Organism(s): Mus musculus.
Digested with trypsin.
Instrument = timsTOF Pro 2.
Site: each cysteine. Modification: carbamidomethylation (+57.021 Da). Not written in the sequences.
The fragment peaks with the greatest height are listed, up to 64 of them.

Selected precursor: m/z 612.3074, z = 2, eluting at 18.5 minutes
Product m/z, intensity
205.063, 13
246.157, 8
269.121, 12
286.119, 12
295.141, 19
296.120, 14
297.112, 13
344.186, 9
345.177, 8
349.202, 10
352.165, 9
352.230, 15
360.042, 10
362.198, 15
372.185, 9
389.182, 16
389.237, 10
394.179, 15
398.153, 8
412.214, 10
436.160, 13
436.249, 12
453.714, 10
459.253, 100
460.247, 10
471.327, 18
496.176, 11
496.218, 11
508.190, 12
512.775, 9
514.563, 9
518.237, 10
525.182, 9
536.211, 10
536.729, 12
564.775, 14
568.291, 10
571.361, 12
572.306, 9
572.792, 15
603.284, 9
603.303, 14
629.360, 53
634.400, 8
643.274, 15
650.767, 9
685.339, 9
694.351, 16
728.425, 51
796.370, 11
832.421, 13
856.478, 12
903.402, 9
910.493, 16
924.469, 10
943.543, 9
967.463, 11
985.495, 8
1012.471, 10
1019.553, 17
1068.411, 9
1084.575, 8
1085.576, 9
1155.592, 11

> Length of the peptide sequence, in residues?
Its length is 11 residues.

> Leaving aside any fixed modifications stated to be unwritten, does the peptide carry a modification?
Yep: oxidation on M2.

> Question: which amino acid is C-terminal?
Lysine (K).

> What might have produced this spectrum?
{"GM[+15.9949]YQVGLPSQK": "confident"}

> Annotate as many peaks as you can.
b2 205.063; y3-H2O 344.186; y3-NH3 345.177; y3 362.198; y4 459.253; b4 496.176; p-H2O²⁺ 603.303; y6 629.360; y7 728.425; y8 856.478; y9 1019.553

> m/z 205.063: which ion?
The m/z 205.063 peak is b2, meaning the first 2 residues (GM), charge 1+.

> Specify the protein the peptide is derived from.
UDP-N-acetylhexosamine pyrophosphorylase-like protein 1 (Uap1l1, Q3TW96), residues 126 to 136.

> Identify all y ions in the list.
y3, y4, y6, y7, y8 and y9.

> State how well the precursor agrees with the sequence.
Calculated m/z: 612.3081; error: -1.1 ppm.